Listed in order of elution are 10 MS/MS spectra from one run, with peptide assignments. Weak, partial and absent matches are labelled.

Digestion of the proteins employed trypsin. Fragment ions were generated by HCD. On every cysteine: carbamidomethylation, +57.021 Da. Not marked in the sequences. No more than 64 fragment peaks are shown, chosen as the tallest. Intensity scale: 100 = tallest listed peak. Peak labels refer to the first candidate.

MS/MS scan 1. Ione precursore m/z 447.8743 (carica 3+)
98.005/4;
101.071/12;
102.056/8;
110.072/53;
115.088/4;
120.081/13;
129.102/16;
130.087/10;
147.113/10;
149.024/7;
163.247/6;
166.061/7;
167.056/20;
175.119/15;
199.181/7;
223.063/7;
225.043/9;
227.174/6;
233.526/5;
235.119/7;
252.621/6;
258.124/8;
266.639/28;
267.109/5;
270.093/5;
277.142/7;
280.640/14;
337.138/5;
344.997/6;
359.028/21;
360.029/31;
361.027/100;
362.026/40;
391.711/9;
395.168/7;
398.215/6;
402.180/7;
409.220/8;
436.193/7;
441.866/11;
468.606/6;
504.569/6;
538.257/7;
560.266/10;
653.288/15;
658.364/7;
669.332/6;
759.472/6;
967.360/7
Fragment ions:
175.119  y1
409.220  y3
538.257  y4
653.288  y5
560.266  b4
280.640  b4(2+)
402.180  b6(2+)
277.142  b2-NH3
441.866  parent-NH3(3+)
395.168  int EHQ
101.071  imm(Q)
102.056  imm(E)
110.072  imm(H)
120.081  imm(F)
Peptide matches:
1. HREHQDEFSR isolated at M+1 | near certain, 98%
Share of listed intensity explained: 30%
Bond coverage: 5 of 9
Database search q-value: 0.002
Precursor neutral mass: 1340.601 Da (M+1 peak)
Order not fixed by the main ion series: H1-H4, F8-S9

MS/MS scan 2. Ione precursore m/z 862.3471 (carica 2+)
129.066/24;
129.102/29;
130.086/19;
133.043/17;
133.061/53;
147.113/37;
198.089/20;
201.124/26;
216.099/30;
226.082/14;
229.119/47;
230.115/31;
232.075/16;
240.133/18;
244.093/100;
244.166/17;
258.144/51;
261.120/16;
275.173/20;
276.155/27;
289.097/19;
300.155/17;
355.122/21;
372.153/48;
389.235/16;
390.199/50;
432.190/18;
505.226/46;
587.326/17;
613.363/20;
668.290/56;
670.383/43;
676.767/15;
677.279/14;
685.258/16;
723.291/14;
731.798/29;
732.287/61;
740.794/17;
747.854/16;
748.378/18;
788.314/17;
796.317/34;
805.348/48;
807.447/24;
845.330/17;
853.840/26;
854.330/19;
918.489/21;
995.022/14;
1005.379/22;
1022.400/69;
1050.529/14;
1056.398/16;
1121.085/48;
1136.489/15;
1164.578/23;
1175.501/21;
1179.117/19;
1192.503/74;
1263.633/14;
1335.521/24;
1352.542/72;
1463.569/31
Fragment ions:
147.113  y1
276.155  y2
390.199  y3
505.226  y4
668.290  y5
805.348  y6
1022.400  y8
1192.503  y10
1352.542  y11
676.767  y11(2+)
740.794  y12(2+)
244.093  b2
372.153  b3
1056.398  b9
129.102  y1-H2O
130.086  y1-NH3
258.144  y2-H2O
788.314  y6-NH3
1005.379  y8-NH3
1335.521  y11-NH3
1463.569  y12-NH3
731.798  y12-H2O(2+)
732.287  y12-NH3(2+)
796.317  y13-NH3(2+)
226.082  b2-H2O
355.122  b3-NH3
685.258  b6-NH3
216.099  a2
853.840  parent-NH3(2+)
289.097  int QC
133.043  imm(C(cam))
Peptide matches:
1. N[Deamidated]QQCGLCGHYDNEK | likely, 65%
2. NQ[Deamidated]QCGLCGHYDNEK | long shot, 35%
Precursor neutral mass: 1722.680 Da

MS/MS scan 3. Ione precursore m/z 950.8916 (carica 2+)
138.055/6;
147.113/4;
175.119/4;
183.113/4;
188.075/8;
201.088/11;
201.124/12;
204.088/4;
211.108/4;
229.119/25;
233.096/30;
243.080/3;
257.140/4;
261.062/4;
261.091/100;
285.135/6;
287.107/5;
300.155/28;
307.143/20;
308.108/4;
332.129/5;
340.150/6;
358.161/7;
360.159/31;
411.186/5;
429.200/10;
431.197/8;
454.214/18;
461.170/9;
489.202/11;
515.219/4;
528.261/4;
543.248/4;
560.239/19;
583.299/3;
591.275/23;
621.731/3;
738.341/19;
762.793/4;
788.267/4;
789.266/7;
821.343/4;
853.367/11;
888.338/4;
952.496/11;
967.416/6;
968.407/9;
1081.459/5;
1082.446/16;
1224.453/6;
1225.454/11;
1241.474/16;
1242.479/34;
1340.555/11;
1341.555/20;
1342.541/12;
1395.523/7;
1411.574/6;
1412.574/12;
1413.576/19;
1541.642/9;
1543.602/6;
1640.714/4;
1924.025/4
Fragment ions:
147.113  y1
307.143  y2
454.214  y3
591.275  y4
738.341  y5
853.367  y6
967.416  y7
1082.446  y8
1242.479  y9
621.731  y9(2+)
1341.555  y10
1412.574  y11
1541.642  y12
1640.714  y13
261.091  b2
360.159  b3
489.202  b4
560.239  b5
1224.453  y9-H2O
1225.454  y9-NH3
1395.523  y11-NH3
762.793  y12-NH3(2+)
243.080  b2-H2O
233.096  a2
201.088  int EA
201.124  int EV-CO
211.108  int EV-H2O
229.119  int EV
257.140  int FH-CO
285.135  int FH
300.155  int VEA
308.108  int FC
340.150  int EVE-H2O
358.161  int EVE
429.200  int EVEA
1413.576  y11 iso1
Peptide matches:
1. MEVEAVCN[Deamidated]NDFHFCK | toss-up, 55%
2. MEVEAVCNN[Deamidated]DFHFCK | toss-up, 45%
Precursor neutral mass: 1899.769 Da

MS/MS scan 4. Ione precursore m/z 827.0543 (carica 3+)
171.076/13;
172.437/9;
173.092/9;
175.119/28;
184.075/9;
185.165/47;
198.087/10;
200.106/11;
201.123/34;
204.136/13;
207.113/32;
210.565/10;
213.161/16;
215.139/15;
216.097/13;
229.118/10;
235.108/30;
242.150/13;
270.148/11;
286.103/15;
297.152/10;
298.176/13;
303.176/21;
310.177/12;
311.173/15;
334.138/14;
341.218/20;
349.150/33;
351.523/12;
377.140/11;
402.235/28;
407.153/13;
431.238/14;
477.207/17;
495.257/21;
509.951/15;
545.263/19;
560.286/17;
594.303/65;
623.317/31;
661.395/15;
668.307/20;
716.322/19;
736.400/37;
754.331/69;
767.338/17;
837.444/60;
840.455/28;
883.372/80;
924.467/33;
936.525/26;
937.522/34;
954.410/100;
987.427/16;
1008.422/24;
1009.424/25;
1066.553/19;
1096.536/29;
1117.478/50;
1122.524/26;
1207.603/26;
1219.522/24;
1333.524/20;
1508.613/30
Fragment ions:
175.119  y1
303.176  y2
431.238  y3
594.303  y4
754.331  y5
883.372  y6
954.410  y7
1117.478  y8
213.161  b2
341.218  b3
840.455  b8-H2O
185.165  a2
Peptide matches:
1. VIQSTVETLSSDTYAECYQQR isolated at M+1 | near certain, 99%
Share of listed intensity explained: 34%
Bond coverage: 10 of 20
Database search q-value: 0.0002
Precursor neutral mass: 2478.141 Da (M+1 peak)
Order not fixed by the main ion series: V1-I2, S4-T13

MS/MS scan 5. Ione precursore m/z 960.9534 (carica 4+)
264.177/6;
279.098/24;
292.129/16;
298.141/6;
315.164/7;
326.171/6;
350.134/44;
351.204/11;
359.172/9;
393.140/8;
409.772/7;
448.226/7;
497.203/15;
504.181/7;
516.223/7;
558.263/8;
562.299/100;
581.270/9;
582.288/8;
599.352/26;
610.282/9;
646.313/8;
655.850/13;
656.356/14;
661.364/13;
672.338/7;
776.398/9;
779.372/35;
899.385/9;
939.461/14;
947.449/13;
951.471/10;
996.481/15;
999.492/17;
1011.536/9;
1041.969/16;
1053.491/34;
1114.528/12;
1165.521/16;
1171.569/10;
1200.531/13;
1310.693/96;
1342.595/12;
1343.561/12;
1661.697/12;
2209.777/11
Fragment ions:
351.204  y3
562.299  y5
661.364  y6
776.398  y7
939.461  y8
996.481  y9
1053.491  y10
951.471  b8
448.226  y4-NH3
582.288  y11-H2O(2+)
646.313  y12-H2O(2+)
1200.531  b20-NH3(2+)
350.134  int DYA
359.172  int FPN
393.140  int GGYD
Peptide matches:
1. LTYQSFPNLLFHCESEDYATIQQGGYDVPNFGK isolated at M+2 | likely, 80%
Precursor neutral mass: 3839.784 Da (M+2 peak)

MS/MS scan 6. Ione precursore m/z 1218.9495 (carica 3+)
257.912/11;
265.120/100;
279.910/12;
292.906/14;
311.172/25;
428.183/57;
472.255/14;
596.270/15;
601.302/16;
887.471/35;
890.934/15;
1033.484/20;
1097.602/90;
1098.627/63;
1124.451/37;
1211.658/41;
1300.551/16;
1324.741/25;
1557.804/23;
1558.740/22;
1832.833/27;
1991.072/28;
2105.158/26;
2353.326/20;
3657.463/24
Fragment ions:
887.471  y9
1097.602  y11
1211.658  y12
1324.741  y13
2105.158  y20
265.120  b2
428.183  b3
311.172  int PVN
Peptide matches:
1. TYYLPYNNDYEIDPVNLEILNPIGSGHFGVVK isolated at M+1 | toss-up, 45%
Precursor neutral mass: 3653.827 Da (M+1 peak)

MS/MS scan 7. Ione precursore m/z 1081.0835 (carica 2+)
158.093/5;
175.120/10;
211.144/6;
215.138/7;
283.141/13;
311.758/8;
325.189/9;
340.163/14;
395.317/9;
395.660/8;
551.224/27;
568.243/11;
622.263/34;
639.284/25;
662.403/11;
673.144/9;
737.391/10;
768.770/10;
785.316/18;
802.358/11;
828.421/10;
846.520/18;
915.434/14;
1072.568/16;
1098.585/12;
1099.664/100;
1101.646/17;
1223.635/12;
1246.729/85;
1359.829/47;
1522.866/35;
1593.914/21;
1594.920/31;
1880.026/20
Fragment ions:
175.120  y1
662.403  y6
846.520  y8
1099.664  y11
1246.729  y12
1359.829  y13
1522.866  y14
1593.914  y15
283.141  b3
340.163  b4
568.243  b6
639.284  b7
802.358  b8
915.434  b9
158.093  y1-NH3
551.224  b6-NH3
622.263  b7-NH3
785.316  b8-NH3
1072.568  parent-NH3(2+)
325.189  int PGVA
1594.920  y15 iso1
Peptide matches:
1. PGQGNNAYIFPGVALGAVLFR | near certain, 99%
Share of listed intensity explained: 80%
Bond coverage: 10 of 20
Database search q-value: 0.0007
Precursor neutral mass: 2160.152 Da
Order not fixed by the main ion series: P1-Q3, P11-V13, A14-L15, G16-F20

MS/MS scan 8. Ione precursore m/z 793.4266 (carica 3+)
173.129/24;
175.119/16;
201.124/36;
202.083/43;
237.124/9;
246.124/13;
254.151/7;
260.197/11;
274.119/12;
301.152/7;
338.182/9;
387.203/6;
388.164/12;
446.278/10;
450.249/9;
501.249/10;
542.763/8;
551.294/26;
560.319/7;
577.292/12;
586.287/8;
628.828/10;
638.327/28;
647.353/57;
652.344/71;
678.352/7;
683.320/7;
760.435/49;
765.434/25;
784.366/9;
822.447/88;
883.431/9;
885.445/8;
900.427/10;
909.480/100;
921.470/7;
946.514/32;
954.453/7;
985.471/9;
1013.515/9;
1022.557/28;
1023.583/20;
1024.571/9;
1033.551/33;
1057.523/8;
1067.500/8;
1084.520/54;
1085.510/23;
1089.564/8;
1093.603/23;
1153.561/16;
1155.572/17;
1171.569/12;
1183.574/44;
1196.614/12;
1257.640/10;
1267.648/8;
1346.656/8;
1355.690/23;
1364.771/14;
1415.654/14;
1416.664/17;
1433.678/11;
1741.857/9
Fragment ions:
175.119  y1
450.249  y3
551.294  y4
652.344  y5
765.434  y6
822.447  y7
909.480  y8
1022.557  y9
1093.603  y10
647.353  y12(2+)
1364.771  y13
201.124  b2
900.427  b8
1013.515  b9
1171.569  b11
586.287  b11(2+)
1355.690  b13
678.352  b13(2+)
1067.500  b10-NH3
1153.561  b11-H2O
577.292  b11-H2O(2+)
1267.648  b12-NH3
173.129  a2
Peptide matches:
1. VTYGDLNHLASLALSGITTFQR isolated at M+1 | near certain, 99%
Share of listed intensity explained: 50%
Bond coverage: 14 of 21
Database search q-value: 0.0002
Precursor neutral mass: 2377.258 Da (M+1 peak)
Order not fixed by the main ion series: V1-T2, Y3-H8, F20-Q21

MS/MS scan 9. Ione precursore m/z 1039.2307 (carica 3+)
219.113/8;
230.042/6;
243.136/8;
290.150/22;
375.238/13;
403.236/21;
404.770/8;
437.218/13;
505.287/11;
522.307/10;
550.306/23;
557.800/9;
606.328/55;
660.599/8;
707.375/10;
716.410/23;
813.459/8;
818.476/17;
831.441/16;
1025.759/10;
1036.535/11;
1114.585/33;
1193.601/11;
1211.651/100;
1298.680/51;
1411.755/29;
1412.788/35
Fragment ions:
606.328  y5
1114.585  y10
557.800  y10(2+)
1298.680  b26(2+)
1411.755  b28-H2O(2+)
Peptide matches:
1. VSVSSKGSISTPNSPVKMTLIPSPNSPFQK isolated at M+1 | long shot, 15%
2. TTVQQSARMLVAEIHGEIQIGALFPIHR | long shot, 10%
Precursor neutral mass: 3114.670 Da (M+1 peak)

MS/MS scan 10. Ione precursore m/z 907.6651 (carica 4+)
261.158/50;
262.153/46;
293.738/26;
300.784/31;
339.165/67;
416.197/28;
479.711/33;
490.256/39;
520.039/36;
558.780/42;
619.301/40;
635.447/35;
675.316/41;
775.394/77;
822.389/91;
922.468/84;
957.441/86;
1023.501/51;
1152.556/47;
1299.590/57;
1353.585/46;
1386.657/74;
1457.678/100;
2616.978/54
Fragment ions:
262.153  y2
490.256  y4
619.301  y5
775.394  y7
922.468  y8
957.441  b17(2+)
Peptide matches:
1. YDSVCHTPDGVRPIMGQWMSEEQFGVELDSR isolated at M+2 | toss-up, 60%
Precursor neutral mass: 3626.631 Da (M+2 peak)